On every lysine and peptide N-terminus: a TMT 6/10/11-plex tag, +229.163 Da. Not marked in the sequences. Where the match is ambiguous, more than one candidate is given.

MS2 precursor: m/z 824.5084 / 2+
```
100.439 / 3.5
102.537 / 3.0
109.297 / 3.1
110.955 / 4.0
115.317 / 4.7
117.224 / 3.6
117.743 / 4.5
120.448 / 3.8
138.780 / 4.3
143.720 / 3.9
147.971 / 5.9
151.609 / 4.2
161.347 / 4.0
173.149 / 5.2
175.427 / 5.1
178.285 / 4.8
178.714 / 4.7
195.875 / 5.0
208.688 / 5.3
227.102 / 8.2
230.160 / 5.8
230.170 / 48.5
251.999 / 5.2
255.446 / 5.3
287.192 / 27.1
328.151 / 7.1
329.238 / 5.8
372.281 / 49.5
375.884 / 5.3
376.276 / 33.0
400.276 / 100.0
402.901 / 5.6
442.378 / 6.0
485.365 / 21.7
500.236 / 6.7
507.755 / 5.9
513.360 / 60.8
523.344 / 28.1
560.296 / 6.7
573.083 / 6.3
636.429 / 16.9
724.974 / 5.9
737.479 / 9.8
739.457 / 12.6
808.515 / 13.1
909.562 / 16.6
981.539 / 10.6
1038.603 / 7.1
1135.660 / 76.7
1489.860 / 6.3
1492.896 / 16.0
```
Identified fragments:
227.102	internal-PE
230.170	whole tag
287.192	b1
328.151	internal-PET
372.281	a2
376.276	y1
400.276	b2
485.365	a3
500.236	internal-PETAT
513.360	b3
523.344	y2
636.429	y3
737.479	y4
739.457	b5
808.515	y5
909.562	y6
1038.603	y7
1135.660	y8
Assignment: GIIPETATLFK
Confidence: 99%
PTMs: only the fixed ones; Calculated mass: 1647.0013 Da; Mass error: +0.6 ppm; Intensity explained: 75%; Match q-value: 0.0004; Organism: Canis lupus; Observed mass: 1647.002 Da

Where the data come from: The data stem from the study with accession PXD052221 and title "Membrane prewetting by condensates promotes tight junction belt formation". The biological source of the sample is Canis lupus familiaris. Proteolytic enzyme: trypsin. Measurements were performed with Orbitrap Fusion Lumos as the instrument.